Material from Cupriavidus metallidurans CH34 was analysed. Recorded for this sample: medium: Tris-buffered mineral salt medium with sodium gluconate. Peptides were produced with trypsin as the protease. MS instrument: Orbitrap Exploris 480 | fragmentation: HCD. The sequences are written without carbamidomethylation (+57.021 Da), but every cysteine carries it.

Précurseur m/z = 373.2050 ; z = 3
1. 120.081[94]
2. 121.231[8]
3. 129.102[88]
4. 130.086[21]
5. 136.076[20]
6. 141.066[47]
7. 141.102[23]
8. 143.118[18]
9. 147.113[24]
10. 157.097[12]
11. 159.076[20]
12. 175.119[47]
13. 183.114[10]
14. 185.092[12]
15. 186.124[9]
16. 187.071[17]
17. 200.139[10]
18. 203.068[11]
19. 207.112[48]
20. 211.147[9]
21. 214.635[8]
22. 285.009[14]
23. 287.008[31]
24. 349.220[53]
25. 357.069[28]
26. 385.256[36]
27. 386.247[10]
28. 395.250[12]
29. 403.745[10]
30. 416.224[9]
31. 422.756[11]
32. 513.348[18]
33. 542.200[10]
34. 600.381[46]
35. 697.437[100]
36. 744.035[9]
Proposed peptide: ADSFPSKPIR, probability 99%
PTMs: none; Precursor error: +0.4 ppm; Matched intensity: 50%; Backbone bonds with an ion: 7 of 9; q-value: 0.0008; Neutral mass: 1116.593 Da; Cleavage: one end was not made by the enzyme; Order not shown by the fragments: A1-D2, P8-I9
Annotation: imm. F = 120.08, internal PS-CO = 157.10, a2 = 159.08, y1 = 175.12, internal PS = 185.09, b2 = 187.07, internal DS = 203.07, y6++ = 349.22, y3 = 385.26, y7++ = 422.76, y4 = 513.35, y5 = 600.38, y6 = 697.44